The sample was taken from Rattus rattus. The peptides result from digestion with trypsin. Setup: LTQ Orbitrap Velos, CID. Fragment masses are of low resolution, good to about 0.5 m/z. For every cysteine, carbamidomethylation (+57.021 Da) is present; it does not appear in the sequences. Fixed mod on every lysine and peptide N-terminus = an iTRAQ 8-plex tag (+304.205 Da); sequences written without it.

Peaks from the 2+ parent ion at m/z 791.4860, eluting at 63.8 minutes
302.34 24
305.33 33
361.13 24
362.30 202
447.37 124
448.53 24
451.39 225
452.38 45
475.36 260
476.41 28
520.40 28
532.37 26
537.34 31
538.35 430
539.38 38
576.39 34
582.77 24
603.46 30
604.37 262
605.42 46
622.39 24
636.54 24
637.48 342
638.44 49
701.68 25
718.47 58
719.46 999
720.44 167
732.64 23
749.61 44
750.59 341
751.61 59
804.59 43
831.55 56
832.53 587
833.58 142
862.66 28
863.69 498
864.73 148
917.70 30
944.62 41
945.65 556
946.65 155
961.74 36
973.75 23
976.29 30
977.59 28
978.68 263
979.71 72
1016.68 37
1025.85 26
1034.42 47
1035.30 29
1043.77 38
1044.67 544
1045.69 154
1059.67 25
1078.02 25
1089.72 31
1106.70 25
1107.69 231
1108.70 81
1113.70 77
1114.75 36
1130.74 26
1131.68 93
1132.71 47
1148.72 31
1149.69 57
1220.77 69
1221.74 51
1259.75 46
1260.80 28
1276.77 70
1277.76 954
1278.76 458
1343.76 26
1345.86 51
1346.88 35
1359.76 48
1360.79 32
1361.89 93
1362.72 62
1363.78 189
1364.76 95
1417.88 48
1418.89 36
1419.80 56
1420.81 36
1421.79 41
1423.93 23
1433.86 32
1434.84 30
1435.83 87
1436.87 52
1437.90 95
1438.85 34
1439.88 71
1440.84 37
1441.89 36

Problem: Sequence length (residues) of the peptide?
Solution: 9 residues.

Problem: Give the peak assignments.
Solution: 451.39 (y1) | 538.35 (y2) | 637.48 (y3) | 750.59 (y4) | 863.69 (y5) | 978.68 (y6) | 1107.69 (y7) | 1220.77 (y8) | 362.30 (b1) | 475.36 (b2) | 604.37 (b3) | 719.46 (b4) | 832.53 (b5) | 945.65 (b6) | 1044.67 (b7) | 1131.68 (b8) | 520.40 (y2-H2O) | 732.64 (y4-H2O) | 961.74 (y6-NH3) | 1089.72 (y7-H2O) | 1113.70 (b8-H2O) | 447.37 (a2) | 576.39 (a3) | 1016.68 (a7) | 452.38 (y1 iso1) | 476.41 (b2 iso1) | 539.38 (y2 iso1) | 605.42 (b3 iso1) | 638.44 (y3 iso1) | 720.44 (b4 iso1) | 751.61 (y4 iso1) | 833.58 (b5 iso1) | 864.73 (y5 iso1) | 946.65 (b6 iso1) | 979.71 (y6 iso1) | 1045.69 (b7 iso1) | 1108.70 (y7 iso1) | 1114.75 (b8-H2O iso1) | 1132.71 (b8 iso1) | 1221.74 (y8 iso1)

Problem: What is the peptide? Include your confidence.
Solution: GIEDIIVSK
Chance of being right: 0.99

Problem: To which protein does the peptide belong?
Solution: Crooked neck-like protein 1 (Crnkl1, P63155, Rattus norvegicus), residues 306 to 314; it is shared, with other genes numbering 1.

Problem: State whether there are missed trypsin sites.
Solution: No, none.

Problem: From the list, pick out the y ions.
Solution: y1, y2, y3, y4, y5, y6, y7 and y8.